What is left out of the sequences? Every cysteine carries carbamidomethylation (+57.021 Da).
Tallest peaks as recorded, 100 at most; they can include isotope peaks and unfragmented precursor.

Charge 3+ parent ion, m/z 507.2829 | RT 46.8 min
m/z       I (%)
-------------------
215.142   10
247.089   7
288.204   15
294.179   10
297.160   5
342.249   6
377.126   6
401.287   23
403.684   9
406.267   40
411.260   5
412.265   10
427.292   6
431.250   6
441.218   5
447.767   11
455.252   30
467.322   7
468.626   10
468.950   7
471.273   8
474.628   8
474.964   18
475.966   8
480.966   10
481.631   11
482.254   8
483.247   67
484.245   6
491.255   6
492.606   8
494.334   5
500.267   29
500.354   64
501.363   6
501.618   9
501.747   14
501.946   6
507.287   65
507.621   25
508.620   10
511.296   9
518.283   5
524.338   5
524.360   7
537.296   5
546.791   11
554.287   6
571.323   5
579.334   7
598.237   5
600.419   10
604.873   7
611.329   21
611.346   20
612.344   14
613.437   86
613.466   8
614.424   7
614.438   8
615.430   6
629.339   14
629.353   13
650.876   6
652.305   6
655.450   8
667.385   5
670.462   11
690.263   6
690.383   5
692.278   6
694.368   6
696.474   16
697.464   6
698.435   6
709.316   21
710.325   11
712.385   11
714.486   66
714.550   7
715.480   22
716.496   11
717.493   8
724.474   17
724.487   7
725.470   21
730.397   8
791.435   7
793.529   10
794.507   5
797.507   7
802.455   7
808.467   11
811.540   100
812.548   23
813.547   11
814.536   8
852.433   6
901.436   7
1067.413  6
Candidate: GRT(ph)WKPTLVILR
ID confidence: firm, 99%
Close rivals: n/a
Elemental formula: C67H115N20O18P
Calculated monoisotopic mass: 1518.8436 Da
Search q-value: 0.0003
Species: Homo sapiens
Measured neutral mass: 1518.827 Da
Residues whose order the peaks leave open: G1-K5, L11-R12
Matched peaks: {"288.204": "y2", "377.126": "b3-H2O", "401.287": "y3", "403.684": "b6²⁺", "406.267": "y7²⁺", "411.260": "int(PTLV)", "427.292": "int(TLVI)", "474.628": "precursor-H3PO4³⁺", "483.247": "b4-H3PO4", "500.354": "y4", "501.618": "precursor-NH3³⁺", "501.747": "b8-H2O²⁺", "507.287": "precursor³⁺", "507.621": "precursor³⁺ isotope", "511.296": "b9-H3PO4²⁺", "604.873": "y10-H3PO4²⁺", "611.346": "b5-H3PO4", "612.344": "b5-H3PO4 isotope", "613.437": "y5", "614.438": "y5 isotope", "692.278": "b5-NH3", "696.474": "y6-H2O", "697.464": "y6-NH3", "709.316": "b5", "710.325": "b5 isotope", "714.486": "y6", "793.529": "y7-H2O", "794.507": "y7-NH3", "811.540": "y7", "812.548": "y7 isotope", "813.547": "y7 2nd isotope"}

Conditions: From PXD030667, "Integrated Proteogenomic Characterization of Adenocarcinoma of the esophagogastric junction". organism=Homo sapiens. Peptides were produced with trypsin as the protease. Data acquired on autoflex.